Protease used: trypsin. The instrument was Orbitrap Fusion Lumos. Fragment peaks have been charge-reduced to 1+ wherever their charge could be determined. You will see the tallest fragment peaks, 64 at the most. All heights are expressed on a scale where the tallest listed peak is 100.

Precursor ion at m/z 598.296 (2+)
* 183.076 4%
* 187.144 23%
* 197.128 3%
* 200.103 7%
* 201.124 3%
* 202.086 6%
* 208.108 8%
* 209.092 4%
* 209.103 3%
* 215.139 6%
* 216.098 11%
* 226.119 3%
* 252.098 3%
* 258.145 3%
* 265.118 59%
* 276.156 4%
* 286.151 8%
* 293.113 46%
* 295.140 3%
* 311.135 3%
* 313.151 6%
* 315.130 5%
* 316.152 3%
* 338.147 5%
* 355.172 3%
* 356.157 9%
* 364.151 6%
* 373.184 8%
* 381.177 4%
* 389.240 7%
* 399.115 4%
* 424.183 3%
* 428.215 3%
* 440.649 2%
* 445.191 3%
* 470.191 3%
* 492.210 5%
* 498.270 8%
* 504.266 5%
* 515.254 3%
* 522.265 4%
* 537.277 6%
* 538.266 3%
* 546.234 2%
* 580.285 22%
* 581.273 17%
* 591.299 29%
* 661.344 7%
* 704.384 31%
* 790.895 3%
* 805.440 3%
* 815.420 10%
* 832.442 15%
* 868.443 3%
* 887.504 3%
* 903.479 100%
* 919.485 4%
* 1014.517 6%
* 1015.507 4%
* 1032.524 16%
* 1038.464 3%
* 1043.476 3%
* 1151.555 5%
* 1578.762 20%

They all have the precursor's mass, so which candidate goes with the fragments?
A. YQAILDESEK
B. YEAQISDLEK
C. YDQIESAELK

Answer: B, YEAQISDLEK. b and y ion matches: 2 for A, 11 for B and 2 for C.

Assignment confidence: very high, 99%
Fragment assignments: y_2 +EK 276.156; y_3 +L 389.240; y_4 +D 504.266; y_5 +S 591.299; y_6 +I 704.384; y_7 +Q 832.442; y_8 +A 903.479; y_9 +E 1032.524; b_2 +YE 293.113; b_3 +A 364.151; b_4 +Q 492.210; y_2-H2O 258.145; y_7-NH3 815.420; y_9-H2O 1014.517; a_2 265.118; int(AQ) 200.103; int(IS) 201.124; int(ISD) 316.152; int(SDLE) 445.191